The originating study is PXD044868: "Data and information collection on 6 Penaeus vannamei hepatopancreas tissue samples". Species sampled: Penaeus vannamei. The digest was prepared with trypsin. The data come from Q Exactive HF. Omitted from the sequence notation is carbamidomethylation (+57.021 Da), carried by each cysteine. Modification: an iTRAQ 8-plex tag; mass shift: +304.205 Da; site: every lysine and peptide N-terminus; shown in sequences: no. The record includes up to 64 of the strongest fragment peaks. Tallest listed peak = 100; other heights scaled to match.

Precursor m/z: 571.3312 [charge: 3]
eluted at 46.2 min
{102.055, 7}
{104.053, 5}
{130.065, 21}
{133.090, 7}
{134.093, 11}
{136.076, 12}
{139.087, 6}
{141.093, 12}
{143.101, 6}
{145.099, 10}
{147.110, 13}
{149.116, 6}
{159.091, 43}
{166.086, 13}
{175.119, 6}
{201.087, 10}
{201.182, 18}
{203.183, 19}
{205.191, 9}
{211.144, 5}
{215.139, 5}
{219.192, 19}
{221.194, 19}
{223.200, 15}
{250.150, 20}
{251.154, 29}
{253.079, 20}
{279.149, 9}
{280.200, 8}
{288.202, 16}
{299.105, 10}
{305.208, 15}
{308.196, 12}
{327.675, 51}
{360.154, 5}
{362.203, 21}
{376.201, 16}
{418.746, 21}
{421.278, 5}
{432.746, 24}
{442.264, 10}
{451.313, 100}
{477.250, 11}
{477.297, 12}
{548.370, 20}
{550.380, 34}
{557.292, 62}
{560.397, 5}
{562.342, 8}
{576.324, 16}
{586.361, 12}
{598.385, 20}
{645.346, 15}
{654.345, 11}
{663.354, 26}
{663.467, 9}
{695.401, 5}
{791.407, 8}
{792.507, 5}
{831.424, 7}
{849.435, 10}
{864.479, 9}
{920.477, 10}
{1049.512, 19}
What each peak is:
451.313,y(1)
550.380,y(2)
663.467,y(3)
792.507,y(4)
477.250,b(2)
576.324,b(3)
663.354,b(4)
849.435,b(5)
920.477,b(6)
1049.512,b(7)
645.346,b(4)-H2O
831.424,b(5)-H2O
102.055,imm E
159.091,imm W
305.208,intact tag
Shortlist:
1. GDVSWAELVK 0.99
Error: -2.8 ppm
Backbone bonds with an ion: 8 of 9
Residues whose order the peaks leave open: G1-D2